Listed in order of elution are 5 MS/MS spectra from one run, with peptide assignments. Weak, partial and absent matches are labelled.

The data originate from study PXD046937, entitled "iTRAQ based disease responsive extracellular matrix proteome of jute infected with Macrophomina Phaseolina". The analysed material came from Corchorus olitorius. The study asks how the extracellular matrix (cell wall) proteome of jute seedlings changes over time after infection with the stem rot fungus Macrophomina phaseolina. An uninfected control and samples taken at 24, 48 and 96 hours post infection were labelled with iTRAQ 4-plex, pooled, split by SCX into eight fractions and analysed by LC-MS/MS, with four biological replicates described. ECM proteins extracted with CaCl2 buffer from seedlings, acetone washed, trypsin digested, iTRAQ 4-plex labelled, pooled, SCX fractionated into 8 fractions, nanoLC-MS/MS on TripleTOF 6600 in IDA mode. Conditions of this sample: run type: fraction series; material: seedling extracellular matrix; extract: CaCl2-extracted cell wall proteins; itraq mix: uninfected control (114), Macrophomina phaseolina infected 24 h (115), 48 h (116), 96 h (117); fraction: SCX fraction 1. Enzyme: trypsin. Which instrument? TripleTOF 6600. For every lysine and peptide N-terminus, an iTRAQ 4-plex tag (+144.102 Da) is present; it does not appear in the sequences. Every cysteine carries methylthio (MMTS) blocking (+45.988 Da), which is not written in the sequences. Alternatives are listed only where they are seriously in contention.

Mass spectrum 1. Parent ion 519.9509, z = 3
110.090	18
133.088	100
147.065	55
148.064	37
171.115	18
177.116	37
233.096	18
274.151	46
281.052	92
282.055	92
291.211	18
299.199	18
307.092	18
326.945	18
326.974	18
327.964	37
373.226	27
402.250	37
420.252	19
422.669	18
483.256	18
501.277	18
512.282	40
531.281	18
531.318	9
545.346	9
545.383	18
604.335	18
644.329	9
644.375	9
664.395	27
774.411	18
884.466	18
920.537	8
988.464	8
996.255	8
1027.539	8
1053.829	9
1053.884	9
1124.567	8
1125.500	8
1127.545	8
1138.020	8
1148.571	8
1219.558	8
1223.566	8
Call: EVASIEEHVEK
Probability correct: 0.75
Peak labels:
m/z 274.151: b1
m/z 402.250: y2-H2O
m/z 420.252: y2
m/z 291.211: y1
m/z 531.281: b4
m/z 644.375: b5
m/z 1027.539: y7

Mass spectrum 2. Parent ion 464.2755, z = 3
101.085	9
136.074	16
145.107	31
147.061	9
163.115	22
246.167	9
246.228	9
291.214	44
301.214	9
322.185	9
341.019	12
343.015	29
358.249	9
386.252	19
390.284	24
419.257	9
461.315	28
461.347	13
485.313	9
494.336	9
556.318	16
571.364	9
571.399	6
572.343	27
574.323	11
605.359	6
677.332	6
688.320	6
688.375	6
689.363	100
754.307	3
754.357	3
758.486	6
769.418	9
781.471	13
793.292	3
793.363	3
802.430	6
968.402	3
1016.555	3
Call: IGATSDLQAVK
Probability correct: 0.95
Formula: C55[13C]6H107N15[15N]2O19
Calculated mass: 1389.8071 Da
Precursor error: -1.8 ppm
Organism: Corchorus olitorius
Peak labels:
m/z 689.363: b6
m/z 291.214: y1
m/z 461.315: y3
m/z 572.343: y4-NH3
m/z 390.284: y2
m/z 386.252: b3
m/z 556.318: b5-H2O
m/z 574.323: b5
m/z 571.364: y4-H2O
m/z 802.430: b7

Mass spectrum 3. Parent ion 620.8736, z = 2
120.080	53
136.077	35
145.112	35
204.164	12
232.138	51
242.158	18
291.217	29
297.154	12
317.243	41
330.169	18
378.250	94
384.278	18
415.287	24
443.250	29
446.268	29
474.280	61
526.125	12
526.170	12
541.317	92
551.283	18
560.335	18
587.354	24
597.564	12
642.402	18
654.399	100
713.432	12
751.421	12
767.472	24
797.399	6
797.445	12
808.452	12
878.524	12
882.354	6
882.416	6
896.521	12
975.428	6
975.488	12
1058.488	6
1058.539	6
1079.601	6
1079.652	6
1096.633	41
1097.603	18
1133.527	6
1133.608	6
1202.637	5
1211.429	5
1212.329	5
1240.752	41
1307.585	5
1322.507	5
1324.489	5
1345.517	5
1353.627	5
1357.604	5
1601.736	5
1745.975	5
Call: SLEILYSK
Probability correct: 0.98
Formula: C52[13C]6H97N11[15N]2O16
Calculated mass: 1239.7318 Da
Precursor error: +0.7 ppm
Organism: Corchorus olitorius
Peak labels:
m/z 654.399: y4
m/z 378.250: y2
m/z 541.317: y3
m/z 232.138: b1
m/z 1240.752: p
m/z 136.077: Y immonium
m/z 291.217: y1
m/z 446.268: a3
m/z 587.354: b4
m/z 767.472: y5
m/z 878.524: y6-H2O
m/z 896.521: y6

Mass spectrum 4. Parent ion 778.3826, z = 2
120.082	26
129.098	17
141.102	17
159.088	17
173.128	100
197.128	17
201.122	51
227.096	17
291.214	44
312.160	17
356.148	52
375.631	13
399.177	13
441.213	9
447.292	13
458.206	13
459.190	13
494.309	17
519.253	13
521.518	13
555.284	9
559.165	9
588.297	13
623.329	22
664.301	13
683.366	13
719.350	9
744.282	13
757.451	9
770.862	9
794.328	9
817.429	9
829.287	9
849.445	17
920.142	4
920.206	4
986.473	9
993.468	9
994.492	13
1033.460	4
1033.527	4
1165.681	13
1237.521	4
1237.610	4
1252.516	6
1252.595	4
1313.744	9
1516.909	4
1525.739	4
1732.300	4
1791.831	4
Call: unassigned

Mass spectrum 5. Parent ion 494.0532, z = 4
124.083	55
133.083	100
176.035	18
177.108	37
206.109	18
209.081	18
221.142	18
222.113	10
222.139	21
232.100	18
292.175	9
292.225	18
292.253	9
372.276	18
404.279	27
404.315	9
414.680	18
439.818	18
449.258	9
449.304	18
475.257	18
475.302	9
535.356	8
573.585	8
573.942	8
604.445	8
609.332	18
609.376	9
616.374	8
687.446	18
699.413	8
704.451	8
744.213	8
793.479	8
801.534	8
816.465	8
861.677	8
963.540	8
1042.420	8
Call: unknown